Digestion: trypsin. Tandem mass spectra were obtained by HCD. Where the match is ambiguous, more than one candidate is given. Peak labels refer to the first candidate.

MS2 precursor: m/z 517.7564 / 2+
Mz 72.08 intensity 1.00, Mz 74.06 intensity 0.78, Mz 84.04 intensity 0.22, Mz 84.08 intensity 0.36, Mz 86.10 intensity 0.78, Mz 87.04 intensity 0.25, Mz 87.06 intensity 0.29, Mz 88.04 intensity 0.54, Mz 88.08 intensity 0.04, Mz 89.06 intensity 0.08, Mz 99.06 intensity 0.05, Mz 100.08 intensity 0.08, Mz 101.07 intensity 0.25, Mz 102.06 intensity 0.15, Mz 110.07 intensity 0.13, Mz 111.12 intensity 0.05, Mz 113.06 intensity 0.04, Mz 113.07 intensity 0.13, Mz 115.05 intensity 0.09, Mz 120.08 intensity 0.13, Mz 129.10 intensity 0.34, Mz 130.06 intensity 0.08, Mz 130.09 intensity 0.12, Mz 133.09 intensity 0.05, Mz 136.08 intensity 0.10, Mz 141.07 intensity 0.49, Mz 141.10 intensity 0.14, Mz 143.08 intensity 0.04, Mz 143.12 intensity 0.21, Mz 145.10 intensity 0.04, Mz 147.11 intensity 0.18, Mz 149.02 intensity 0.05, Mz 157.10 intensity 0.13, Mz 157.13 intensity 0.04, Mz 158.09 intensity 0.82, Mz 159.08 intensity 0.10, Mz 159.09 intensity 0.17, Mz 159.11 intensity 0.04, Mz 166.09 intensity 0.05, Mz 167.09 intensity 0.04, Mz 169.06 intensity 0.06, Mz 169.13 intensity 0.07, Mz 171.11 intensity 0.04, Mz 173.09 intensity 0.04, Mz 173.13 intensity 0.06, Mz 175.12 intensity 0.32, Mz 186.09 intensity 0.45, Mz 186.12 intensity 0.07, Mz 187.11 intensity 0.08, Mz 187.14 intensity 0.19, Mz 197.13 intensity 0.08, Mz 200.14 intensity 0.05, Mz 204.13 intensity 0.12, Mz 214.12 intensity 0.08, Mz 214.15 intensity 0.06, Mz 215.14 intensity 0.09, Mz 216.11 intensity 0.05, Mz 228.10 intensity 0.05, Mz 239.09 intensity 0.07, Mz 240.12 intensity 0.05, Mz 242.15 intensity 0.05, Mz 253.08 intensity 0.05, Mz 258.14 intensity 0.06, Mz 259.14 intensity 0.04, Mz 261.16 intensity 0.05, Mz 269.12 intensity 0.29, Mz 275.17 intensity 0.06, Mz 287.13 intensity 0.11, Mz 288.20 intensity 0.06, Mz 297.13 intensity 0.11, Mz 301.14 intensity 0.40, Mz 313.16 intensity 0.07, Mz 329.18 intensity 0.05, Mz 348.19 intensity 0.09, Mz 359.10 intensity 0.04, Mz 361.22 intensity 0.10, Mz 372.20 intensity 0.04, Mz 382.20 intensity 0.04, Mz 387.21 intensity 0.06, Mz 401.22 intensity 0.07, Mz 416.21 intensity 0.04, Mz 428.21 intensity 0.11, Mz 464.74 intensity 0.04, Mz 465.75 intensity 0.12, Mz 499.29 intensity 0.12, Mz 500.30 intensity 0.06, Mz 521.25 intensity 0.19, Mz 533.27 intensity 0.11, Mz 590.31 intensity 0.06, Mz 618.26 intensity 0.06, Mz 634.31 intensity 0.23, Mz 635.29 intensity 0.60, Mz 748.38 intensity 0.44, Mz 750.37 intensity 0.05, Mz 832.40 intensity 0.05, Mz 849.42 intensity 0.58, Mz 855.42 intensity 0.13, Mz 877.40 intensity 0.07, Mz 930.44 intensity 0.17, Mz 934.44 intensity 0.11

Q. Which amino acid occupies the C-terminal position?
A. Arginine (R).

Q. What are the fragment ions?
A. 175.12: y1 +R, 361.22: y3 +SV, 521.25: y4 +C[Carbamidomethyl], 635.29: y5 +N, 748.38: y6 +L, 849.42: y7 +T, 186.09: b2 +NA, 287.13: b3 +T, 618.26: y5-NH3, 832.40: y7-NH3, 416.21: y7-H2O++, 169.06: b2-NH3, 269.12: b3-H2O, 382.20: b4-H2O, 87.06: a1, 158.09: a2, 329.18: int. TLN, 72.08: imm V, 74.06: imm T, 86.10: imm L/I

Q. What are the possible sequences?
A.
1. NATLNC[Carbamidomethyl]SVR (confidence 0.99)

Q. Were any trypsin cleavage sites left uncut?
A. No, none.

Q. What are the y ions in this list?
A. y1, y3, y4, y5, y6 and y7.

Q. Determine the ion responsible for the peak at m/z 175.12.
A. Peak m/z 175.12 -> y1: the last residue (R), charge 1+.

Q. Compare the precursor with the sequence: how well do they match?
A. A theoretical m/z of 517.7560 puts the error at +0.7 ppm.